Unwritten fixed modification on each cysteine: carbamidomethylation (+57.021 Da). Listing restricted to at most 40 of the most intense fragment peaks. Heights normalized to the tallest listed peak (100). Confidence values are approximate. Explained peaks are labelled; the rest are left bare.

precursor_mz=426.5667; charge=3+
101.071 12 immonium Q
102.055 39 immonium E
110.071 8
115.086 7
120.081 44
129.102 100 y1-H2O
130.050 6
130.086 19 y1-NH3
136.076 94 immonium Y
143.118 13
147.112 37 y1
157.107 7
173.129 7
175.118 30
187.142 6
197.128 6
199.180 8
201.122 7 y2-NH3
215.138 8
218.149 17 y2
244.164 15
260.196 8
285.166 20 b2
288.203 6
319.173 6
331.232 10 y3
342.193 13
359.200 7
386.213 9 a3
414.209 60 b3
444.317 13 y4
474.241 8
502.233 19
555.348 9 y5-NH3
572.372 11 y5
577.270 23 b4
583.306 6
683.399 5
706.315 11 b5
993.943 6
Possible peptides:
  RQEYEQLIAK (99%)
Modifications: none
Formula: C56H92N16O18
Theoretical neutral mass: 1276.6776 Da
Bonds covered: 8 of 9
Protein match: Keratin, type I cytoskeletal 9 (KRT9, P35527)
Peptide ends: one end was not made by the enzyme
Stretches of unproven order: R1-Q2

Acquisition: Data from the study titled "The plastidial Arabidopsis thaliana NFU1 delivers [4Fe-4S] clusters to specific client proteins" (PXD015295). The analysed material came from Arabidopsis thaliana. Conditions of this sample: material: seedlings; time: 14 days; extract: anti-GFP co-immunoprecipitate. Proteins were cut into peptides with trypsin. Data were collected on Q Exactive. Fragment peaks have been charge-reduced to 1+ wherever their charge could be determined.